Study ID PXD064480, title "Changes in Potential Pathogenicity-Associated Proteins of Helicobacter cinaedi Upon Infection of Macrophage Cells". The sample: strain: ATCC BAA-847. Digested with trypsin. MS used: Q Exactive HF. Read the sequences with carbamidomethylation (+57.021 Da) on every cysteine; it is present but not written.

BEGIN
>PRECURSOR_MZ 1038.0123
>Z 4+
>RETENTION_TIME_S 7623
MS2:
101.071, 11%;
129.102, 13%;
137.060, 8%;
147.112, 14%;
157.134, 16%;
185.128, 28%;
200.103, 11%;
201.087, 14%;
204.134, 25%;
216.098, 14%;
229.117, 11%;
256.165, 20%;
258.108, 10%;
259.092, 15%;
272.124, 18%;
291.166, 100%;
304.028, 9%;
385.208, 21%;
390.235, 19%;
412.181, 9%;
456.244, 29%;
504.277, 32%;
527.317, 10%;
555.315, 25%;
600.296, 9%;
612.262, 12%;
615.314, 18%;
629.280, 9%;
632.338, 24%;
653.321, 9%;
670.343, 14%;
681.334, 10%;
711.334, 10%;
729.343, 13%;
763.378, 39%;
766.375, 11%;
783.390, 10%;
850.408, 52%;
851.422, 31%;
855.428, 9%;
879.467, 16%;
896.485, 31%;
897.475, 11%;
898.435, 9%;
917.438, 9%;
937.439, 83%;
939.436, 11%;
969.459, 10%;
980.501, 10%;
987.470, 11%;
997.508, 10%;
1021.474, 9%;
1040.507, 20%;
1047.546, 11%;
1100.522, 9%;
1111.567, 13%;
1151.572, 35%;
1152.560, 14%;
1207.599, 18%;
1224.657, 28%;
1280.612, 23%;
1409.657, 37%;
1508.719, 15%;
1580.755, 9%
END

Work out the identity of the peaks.
101.071 imm. Q | 129.102 y1-H2O | 147.112 y1 | 157.134 a2 | 185.128 b2 | 200.103 QA internal | 201.087 AE internal | 204.134 y2 | 216.098 TN internal | 229.117 VE internal | 256.165 b3 | 258.108 EQ internal | 259.092 EE internal | 272.124 AEA internal | 291.166 y3 | 385.208 b4 | 390.235 y4 | 456.244 b5 | 504.277 y5 | 527.317 a6 | 555.315 b6 | 615.314 y6-NH3 | 632.338 y6 | 763.378 y7 | 766.375 b8-NH3 | 850.408 y8 | 896.485 b9 | 937.439 y9 | 980.501 b10-NH3 | 1111.567 b11 | 1151.572 y11 | 1224.657 b12 | 1280.612 y12 | 1409.657 y13 | 1508.719 y14

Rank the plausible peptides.
ALAEAVNNLTNLTNSQASSLEQTAQAVEEITSSMQNVSGK [0.99]

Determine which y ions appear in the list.
y1, y2, y3, y4, y5, y6, y7, y8, y9, y11, y12, y13 and y14.

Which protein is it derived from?
Methyl-accepting transducer domain-containing protein (HCBAA847_0440, A0AAI8MMK2), residues 527 to 566; it is shared, with other genes numbering 4.

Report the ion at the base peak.
The signal at m/z 291.166 is annotated y3: the last 3 residues (SGK), charge 1+.

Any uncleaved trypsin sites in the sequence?
None were missed.